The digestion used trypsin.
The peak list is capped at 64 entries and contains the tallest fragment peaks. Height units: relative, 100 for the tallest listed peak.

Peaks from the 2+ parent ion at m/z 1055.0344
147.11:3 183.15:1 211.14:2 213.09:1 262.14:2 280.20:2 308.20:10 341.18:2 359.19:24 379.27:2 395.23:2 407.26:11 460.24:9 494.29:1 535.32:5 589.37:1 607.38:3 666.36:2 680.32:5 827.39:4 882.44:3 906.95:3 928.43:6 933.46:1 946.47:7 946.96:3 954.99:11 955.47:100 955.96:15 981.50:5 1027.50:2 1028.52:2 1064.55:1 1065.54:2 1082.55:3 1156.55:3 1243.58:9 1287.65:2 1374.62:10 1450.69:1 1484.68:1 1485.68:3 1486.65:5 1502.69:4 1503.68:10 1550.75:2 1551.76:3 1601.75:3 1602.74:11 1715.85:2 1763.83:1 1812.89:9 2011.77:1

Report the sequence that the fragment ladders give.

In neutral form, the 2+ precursor at m/z 1055.0344 has a mass of 2108.054 Da.

y series, read from the C-terminus, starting from water plus a proton (19.018):
y1 147.11: +128.09 = K
y2 262.14: +115.03 = D
y3 359.19: +97.05 = P
y4 460.24: +101.05 = T
y6 680.32: +220.08 = tentatively G + Y, order unknown
y7 827.39: +147.07 = F
y8 928.43: +101.04 = T
y9 1027.50: +99.07 = V
y10 1156.55: +129.05 = E
y11 1243.58: +87.03 = S
y12 1374.62: +131.04 = M
y13 1502.69: +128.07 = Q
y14 1601.75: +99.06 = V
Intact peptide (MH+) less the final y ion: 507.31 = a gap, not read here

Beginning at a proton (1.007), read the b ions from the N-terminus:
b ion 395.23: +394.22 = a gap, not read here
b ion 607.38: +212.15 = tentatively L/I + V, order unknown
b ion 1082.55: +475.17 = a gap, not read here

Joining the ladders at b 395.23 and y 1601.75: 113.09 = L/I

Putting the steps together: {394.22}LVQMSEVTF{220.08}TPDK. This is not a full sequence. Any L could be I.

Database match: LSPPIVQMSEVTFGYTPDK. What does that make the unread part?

394.22: LSPP, 394.222 by calculation
220.08: GY, 220.085 by calculation
Total: 2108.050 Da calculated, 2108.054 Da from the precursor.

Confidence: 99%
Explained peaks: y1 147.11; y2 262.14; internal PPI 308.20; y3-H2O 341.18; y3 359.19; b4 395.23; internal PPIV 407.26; y4 460.24; internal PPIVQ 535.32; b6-H2O 589.37; b6 607.38; internal PPIVQM 666.36; y6 680.32; y7 827.39; y8 928.43; y17-NH3^2 946.47; y9 1027.50; b10-H2O 1064.55; b10-NH3 1065.54; b10 1082.55; y10 1156.55; y11 1243.58; y12 1374.62; y13-H2O 1484.68; y13 1502.69; y14 1601.75